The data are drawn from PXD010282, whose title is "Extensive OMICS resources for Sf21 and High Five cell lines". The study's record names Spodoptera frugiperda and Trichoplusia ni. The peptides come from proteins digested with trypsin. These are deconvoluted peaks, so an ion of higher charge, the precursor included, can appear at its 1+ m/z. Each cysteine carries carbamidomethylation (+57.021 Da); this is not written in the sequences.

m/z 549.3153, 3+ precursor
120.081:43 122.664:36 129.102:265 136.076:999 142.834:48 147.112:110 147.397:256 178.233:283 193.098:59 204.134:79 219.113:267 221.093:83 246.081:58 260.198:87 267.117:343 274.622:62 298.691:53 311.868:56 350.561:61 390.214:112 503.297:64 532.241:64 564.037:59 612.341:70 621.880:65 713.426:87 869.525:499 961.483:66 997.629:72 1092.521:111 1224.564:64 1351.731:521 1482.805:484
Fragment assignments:
y1-18	129.102
imm(Y)	136.076
y1	147.112
a2	193.098
y2	204.134
b2	221.093
y3	390.214
y4	503.297
b5-18	532.241
y13^2	713.426
y8	869.525
y9	997.629
b14-17	1482.805
Interpretation: YGTIDVKPLGVIWGK (confidence 99%)
Mods: none; Elemental formula: C79H124N18O20; Monoisotopic mass: 1644.9239 Da; Error: +0.1 ppm; Order taken from the database: Y1-G2, T3-V6, P8-V11